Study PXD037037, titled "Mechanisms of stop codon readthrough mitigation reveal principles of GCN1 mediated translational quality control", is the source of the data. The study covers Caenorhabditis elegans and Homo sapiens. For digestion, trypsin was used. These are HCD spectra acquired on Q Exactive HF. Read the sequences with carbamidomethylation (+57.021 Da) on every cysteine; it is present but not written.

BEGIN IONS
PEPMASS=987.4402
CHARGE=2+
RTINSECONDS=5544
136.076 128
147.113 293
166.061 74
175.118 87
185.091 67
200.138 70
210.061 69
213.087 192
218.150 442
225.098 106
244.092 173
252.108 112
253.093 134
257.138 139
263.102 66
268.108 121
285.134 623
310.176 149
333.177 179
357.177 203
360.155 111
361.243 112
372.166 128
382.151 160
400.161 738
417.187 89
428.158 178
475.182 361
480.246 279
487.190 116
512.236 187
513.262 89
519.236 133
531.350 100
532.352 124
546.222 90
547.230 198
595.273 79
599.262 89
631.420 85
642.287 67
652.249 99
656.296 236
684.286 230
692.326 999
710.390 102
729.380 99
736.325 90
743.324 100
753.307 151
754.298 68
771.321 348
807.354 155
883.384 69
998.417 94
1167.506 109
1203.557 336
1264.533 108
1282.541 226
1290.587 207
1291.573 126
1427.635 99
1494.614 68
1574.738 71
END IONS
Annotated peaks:
147.113 y1 +K
218.150 y2 +A
333.177 y3 +D
480.246 y4 +F
595.273 y5 +D
692.326 y6 +P
807.354 y7 +D
1203.557 y11
1290.587 y12 +S
1427.635 y13 +H
285.134 b2 +FH
400.161 b3 +D
547.230 b4 +F
684.286 b5 +H
771.321 b6 +S
1282.541 b11
200.138 y2-H2O
382.151 b3-H2O
753.307 b6-H2O
1264.533 b11-H2O
257.138 a2
372.166 a3
519.236 a4
656.296 a5
743.324 a6
185.091 SP internal
213.087 DP internal
225.098 HS internal
253.093 HD internal
263.102 DF internal
360.155 PDF internal
475.182 DPDF internal
487.190 DFHS internal
512.236 PALDD internal
546.222 PDFDA internal
Top hit: FHDFHSPALDDPDFDAK
Estimated confidence: high
Chemical formula: C90H120N22O29; Error: +3.4 ppm; Matched intensity: 73%; Cleavages seen: 12 of 16; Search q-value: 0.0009; Measured neutral mass: 1972.866 Da; Order taken from the database: F1-H2, P7-D10